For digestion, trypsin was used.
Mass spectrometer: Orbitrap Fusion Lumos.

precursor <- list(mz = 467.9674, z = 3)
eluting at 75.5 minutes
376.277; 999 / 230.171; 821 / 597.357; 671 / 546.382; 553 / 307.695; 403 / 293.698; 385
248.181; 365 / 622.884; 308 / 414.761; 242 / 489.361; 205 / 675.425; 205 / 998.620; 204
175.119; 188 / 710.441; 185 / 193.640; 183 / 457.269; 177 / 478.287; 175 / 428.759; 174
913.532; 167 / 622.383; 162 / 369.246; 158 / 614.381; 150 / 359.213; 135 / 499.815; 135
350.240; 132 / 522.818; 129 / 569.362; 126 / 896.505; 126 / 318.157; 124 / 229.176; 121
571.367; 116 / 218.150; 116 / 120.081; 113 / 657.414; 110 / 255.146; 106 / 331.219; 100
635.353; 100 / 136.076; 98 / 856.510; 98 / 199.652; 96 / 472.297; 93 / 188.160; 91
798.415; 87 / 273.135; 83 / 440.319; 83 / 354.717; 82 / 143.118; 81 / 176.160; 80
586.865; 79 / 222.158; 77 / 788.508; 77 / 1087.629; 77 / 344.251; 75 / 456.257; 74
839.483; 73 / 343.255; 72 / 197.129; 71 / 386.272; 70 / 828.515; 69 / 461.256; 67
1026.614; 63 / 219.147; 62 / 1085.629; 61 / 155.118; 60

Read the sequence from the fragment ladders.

For the precursor at m/z 467.9674 in charge state 3+, the neutral mass is 1400.880 Da.

Reading from the C-terminal end, the y series starts at water plus a proton (19.018):
y1 376.277: +357.259 = K(+229.16)
y2 489.361: +113.084 = L/I
y3 546.382: +57.021 = G
y4 675.425: +129.043 = E
y5 788.508: +113.083 = L/I
From: last y ion; to: whole peptide (MH+); difference: 613.38 = unidentified residues

Stepping through the b ions from the N-terminus, beginning from a proton (1.007):
b1 386.272: +385.265 = R with the terminal +229.16
b3 614.381: +228.109 = a gap that may be D + L/I, or E + V, or M + P (this step gives no order)
b5 856.510: +242.129 = a gap that may be E + L/I (this step gives no order)
b6 913.532: +57.022 = G
b7 1026.614: +113.082 = L/I
Remaining mass between the last b ion and MH+ - H2O: 357.26 = K(+229.16)

Combined: (tmt)-R<228.109>LEGLK(tmt). These steps give only the mass of each gap. L stands for leucine or isoleucine, which have the same mass.

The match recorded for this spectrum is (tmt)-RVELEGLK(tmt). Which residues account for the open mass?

The gap of 228.109 is VE, calculated 228.111.
Calculated mass 1400.876 Da; observed 1400.880 Da.

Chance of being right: 99%
Identified fragments: b1++ 193.64; intact tag 230.17; b3++ 307.70; y1 376.28; b1 386.27; b5++ 428.76; b6++ 457.27; y2 489.36; y3 546.38; b3-NH3 597.36; b3 614.38; y4-H2O 657.41; y4 675.43; b4-NH3 710.44; y5 788.51; a5 828.52; b5-NH3 839.48; b5 856.51; b6-NH3 896.51; b6 913.53; a7 998.62; b7 1026.61